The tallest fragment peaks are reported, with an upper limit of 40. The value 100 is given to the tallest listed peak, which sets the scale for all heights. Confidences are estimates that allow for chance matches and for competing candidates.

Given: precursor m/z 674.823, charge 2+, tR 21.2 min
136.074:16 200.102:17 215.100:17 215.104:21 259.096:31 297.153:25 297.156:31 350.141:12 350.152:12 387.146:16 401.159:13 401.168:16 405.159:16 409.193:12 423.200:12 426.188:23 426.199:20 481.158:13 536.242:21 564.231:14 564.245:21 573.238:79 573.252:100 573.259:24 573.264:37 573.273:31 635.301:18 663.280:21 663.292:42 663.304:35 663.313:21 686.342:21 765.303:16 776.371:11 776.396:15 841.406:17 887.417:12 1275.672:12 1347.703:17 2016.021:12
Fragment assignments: immonium Y 136.074; b(2) 215.104; y(2)-H2O 259.096; int PAQ 297.156; int ADY 350.141; y(3)-H2O 387.146; b(4) 401.168; y(3) 405.159; int PAQE 426.199; a(5) 536.242; b(5) 564.231; y(5) 573.252; a(6) 635.301; b(6) 663.304; y(6) 686.342; b(7) 776.371
Peptide matches:
- DVADYVIPAQEE (0.99)
Formula: C59H89N13O23
Cleavages seen: 6 of 11
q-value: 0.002
Species: Homo sapiens
Stretches of unproven order: D1-V2, A3-D4, P8-A9, Q10-E12

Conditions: The biological source of the sample is Homo sapiens. Peptides analyzed as is, no protease digest. Which instrument? TripleTOF 5600.